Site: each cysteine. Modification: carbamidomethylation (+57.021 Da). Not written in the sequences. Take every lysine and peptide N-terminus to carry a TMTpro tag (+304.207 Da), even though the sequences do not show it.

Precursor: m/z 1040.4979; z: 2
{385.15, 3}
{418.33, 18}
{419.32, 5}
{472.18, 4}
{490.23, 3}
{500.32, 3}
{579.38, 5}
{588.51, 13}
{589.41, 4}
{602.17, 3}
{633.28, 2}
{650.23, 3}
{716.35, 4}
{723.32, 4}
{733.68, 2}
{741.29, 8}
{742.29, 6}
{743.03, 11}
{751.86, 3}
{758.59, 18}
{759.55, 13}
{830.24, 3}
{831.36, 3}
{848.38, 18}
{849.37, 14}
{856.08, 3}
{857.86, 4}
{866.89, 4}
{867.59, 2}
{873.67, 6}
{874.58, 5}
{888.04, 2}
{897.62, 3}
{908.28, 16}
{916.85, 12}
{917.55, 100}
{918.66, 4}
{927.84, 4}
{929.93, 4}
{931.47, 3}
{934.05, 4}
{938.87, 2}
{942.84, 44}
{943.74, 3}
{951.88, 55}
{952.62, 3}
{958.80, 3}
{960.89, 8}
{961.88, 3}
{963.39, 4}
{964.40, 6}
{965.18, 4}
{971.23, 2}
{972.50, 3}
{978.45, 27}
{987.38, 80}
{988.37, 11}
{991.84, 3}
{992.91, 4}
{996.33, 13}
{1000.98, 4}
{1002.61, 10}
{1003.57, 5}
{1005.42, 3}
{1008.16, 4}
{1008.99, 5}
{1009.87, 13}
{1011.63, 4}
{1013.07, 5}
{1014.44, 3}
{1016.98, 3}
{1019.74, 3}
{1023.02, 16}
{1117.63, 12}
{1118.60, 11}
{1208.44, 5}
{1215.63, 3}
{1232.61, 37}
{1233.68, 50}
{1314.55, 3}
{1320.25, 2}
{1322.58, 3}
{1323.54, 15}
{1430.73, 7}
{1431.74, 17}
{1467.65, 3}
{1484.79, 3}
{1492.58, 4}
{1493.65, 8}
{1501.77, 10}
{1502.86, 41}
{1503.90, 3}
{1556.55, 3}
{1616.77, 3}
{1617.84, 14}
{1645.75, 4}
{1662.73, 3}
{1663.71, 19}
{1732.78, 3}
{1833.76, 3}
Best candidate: LGLGIDEDDPTADDTSAA, probability 90%
Mods: only the fixed ones
Molecular formula: C80[13C]7H139N19[15N]2O37
Bond coverage: 10 of 17
From protein: Heat shock protein HSP 90-alpha (HSP90AA1, P07900)
Organism: Homo sapiens
Measured neutral mass: 2078.981 Da
Specificity: one end was not made by the enzyme
Order taken from the database: G2-L3, G4-I5, P10-T11, D14-A18
Peak annotations:
b1: 418.33
b1 iso1: 419.32
y6: 579.38
b3: 588.51
b3 iso1: 589.41
y7-17: 633.28
y7: 650.23
b5: 758.59
y9: 848.38
b6: 873.67
y10: 963.39
b7: 1002.61
b7 iso1: 1003.57
b8: 1117.63
b9: 1232.61
y13: 1322.58
b11: 1430.73
y15: 1492.58
b12: 1501.77
b13: 1616.77
y17: 1662.73

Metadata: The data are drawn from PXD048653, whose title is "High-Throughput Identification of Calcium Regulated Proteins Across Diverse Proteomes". The biological material was derived from Homo sapiens. Conditions of this sample: strain: HEK293T; material: cell lysate, soluble fraction after heating; treatment: thermal gradient 42-62 °C (PISA); fraction: 3. The digesting enzyme was trypsin. Fragment spectra were generated by CID and measured on Orbitrap Eclipse. MS2 resolution: low (0.5 m/z tolerance).